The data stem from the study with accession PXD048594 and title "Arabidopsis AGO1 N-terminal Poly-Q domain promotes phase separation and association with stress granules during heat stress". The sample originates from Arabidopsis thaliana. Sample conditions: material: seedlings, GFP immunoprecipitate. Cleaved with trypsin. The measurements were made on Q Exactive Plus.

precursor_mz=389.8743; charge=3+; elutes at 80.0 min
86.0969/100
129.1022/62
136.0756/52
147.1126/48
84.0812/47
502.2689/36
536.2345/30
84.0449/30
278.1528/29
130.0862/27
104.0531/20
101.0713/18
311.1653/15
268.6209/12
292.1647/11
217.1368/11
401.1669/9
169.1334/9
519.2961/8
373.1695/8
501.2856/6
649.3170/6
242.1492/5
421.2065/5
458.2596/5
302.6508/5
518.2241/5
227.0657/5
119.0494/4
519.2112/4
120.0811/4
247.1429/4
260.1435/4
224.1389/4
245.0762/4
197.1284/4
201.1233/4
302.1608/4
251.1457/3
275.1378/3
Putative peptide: YKEDIQLMK
P(correct): 0.99
Modified residues: none
Chemical formula: C52H86N12O16S
Calculated mass: 1166.6005 Da
Cleavages seen: 6 of 8
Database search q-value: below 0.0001
Precursor neutral mass: 1166.601 Da
Explained peaks: imm(E-H2O) (84.04), imm(K-NH3) (84.08), imm(L/I) (86.10), imm(Q) (101.07), imm(M) (104.05), y1-H2O (129.10), y1-NH3 (130.09), imm(Y) (136.08), y1 (147.11), internal-ED-H2O (227.07), internal-IQ (242.15), internal-ED (245.08), y2-H2O (260.14), b4++ (268.62), b2-NH3 (275.14), y2 (278.15), b2 (292.16), internal-KED (373.17), b3 (421.21), y4-H2O (501.29), y4-NH3 (502.27), b4-H2O (518.22), b4-NH3 (519.21), y4 (519.30), b4 (536.23), b5 (649.32)